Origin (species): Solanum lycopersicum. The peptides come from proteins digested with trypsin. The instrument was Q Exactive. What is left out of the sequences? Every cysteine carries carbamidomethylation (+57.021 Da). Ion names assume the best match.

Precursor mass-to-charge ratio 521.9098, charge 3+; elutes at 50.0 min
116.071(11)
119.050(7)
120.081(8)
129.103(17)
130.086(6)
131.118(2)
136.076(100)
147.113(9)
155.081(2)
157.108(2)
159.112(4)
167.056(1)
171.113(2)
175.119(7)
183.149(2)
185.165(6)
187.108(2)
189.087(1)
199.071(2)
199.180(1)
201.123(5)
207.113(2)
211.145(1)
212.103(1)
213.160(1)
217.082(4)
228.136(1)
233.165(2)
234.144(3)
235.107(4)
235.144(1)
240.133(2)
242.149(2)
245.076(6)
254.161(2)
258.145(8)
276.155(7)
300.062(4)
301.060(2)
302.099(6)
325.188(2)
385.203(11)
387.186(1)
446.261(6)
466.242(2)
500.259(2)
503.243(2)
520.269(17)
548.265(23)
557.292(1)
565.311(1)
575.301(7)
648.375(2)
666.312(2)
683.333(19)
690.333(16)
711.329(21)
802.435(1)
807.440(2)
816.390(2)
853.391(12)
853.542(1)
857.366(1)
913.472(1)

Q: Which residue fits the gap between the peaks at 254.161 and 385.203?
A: The spacing comes out at 131.042. That corresponds to methionine (M), residue mass 131.040.

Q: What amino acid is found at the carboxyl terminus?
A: Lysine, i.e. K.

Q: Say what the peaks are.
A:
129.10	y1-H2O
130.09	y1-NH3
136.08	imm Y
147.11	y1
171.11	int(GL)
217.08	int(DE-CO)
245.08	int(DE)
254.16	b2
258.15	y2-H2O
276.16	y2
302.10	int(DEG)
385.20	b3
446.26	y4
520.27	a4
548.27	b4
557.29	y5-H2O
575.30	y5
683.33	a5
690.33	y6
711.33	b5
853.39	y7
857.37	b6-NH3

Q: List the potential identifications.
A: RPMYYYDEGLEK
Confidence: confident